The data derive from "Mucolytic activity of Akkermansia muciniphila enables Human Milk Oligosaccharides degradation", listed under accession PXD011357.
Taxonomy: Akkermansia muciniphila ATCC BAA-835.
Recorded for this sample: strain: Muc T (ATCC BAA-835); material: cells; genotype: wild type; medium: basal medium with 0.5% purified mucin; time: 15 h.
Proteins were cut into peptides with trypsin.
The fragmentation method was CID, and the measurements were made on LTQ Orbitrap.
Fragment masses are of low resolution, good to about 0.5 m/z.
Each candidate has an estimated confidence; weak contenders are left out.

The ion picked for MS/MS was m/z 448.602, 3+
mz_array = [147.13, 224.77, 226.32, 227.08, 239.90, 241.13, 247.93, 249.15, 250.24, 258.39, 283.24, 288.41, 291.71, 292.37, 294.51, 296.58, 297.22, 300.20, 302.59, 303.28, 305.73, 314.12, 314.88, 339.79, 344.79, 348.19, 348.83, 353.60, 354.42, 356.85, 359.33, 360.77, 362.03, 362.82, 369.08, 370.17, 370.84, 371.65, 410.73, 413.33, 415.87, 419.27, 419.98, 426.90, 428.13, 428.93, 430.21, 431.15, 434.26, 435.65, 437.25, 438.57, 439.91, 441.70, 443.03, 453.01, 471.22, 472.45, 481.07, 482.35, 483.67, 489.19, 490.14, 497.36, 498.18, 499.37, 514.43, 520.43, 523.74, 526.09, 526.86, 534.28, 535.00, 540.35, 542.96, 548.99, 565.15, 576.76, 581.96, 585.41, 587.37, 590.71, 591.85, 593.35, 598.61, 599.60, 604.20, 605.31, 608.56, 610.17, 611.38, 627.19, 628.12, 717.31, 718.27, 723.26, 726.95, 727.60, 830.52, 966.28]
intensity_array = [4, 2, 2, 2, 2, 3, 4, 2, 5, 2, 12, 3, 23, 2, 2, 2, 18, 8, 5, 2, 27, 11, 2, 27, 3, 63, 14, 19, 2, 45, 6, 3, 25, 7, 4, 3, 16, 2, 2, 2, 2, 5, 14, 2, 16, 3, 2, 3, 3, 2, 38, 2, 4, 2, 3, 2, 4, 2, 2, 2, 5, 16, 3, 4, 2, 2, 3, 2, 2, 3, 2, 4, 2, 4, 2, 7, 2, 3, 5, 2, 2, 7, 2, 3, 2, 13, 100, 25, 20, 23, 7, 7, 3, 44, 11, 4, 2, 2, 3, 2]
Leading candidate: KKEQLIDQLTK [very high, 99%]
Modifications: none | Chemical formula: C59H106N16O19 | Intensity explained: 38% | Bonds covered: 6 of 10 | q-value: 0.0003 | Taxon: Akkermansia muciniphila | Precursor neutral mass: 1342.784 Da
Assigned peaks:
604.20,y5
717.31,y6
605.31,y5 13C
362.03,b6-H2O²⁺ or b6-NH3²⁺
608.56,y10²⁺
489.19,y4
370.84,b6²⁺
428.13,b7²⁺
599.60,b10²⁺ or y10-H2O²⁺
314.12,b5²⁺
718.27,y6 13C
627.19,b5
302.59,y5²⁺
147.13,y1
628.12,b5 13C
830.52,y7
490.14,y4 13C